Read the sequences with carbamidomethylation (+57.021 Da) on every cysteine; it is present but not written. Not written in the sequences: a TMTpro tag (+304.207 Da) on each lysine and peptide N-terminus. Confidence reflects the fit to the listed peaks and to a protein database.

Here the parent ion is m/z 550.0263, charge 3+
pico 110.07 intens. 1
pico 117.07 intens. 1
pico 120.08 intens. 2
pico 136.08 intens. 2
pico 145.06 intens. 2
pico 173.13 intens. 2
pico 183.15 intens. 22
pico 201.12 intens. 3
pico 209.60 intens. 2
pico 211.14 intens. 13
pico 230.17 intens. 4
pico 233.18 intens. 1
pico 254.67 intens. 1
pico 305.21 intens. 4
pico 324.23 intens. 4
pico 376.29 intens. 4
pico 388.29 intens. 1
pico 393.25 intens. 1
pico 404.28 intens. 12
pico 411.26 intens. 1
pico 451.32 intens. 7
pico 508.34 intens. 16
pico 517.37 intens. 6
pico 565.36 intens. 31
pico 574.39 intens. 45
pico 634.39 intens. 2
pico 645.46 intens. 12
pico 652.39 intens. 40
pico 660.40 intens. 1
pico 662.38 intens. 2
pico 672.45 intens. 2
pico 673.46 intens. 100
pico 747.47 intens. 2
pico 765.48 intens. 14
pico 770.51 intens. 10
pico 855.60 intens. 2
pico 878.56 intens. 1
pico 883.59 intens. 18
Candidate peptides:
- VLGVPILSGGK (0.99)
Mods: only the fixed ones | Elemental formula: C64[13C]14H136N14[15N]4O19 | Theoretical neutral mass: 1647.0580 Da | Explained intensity: 95% | Cleavages seen: 10 of 10 | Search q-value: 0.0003 | Source protein: Acyl-coenzyme A amino acid N-acyltransferase 2 (LOC103064477, A0A9F5N2Y5) | Location: 417-427 | Taxon: Python bivittatus | Precursor neutral mass: 1647.057 Da | Order taken from the database: none
Peaks accounted for:
y1 +K 451.32
y2 +G 508.34
y2++ 254.67
y3 +G 565.36
y4 +S 652.39
y5 +L 765.48
y6 +I 878.56
b1 +V 404.28
b2 +L 517.37
b3 +G 574.39
b4 +V 673.46
b5 +P 770.51
b6 +I 883.59
y4-H2O 634.39
y5-H2O 747.47
a1 376.29
a4 645.46
a6 855.60
SG-CO internal 117.07
SG internal 145.06
LS-CO internal 173.13
PI-CO internal 183.15
LS internal 201.12
PI internal 211.14
PIL internal 324.23
PILS internal 411.26
cleaved tag 305.21

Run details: The sample was obtained from Python bivittatus. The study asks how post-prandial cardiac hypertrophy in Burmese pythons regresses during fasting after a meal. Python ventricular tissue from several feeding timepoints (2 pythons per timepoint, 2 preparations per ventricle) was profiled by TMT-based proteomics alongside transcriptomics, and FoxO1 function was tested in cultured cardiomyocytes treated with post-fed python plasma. Ventricle lysed in SDS buffer, reduced/alkylated, SP3 digestion with Lys-C/trypsin, TMTpro 16-plex labelling, high-pH reversed-phase fractionation into 12 fractions, nano C18 LC on Q Exactive HF-X, HCD MS2 data-dependent top-15. Sample details: material: heart ventricle tissue; mixed: pooled feeding timepoints (TMT multiplex). For digestion, trypsin was used. The data come from Q Exactive HF-X. Fragment m/z values are singly charged equivalents where a charge could be assigned, and as recorded otherwise.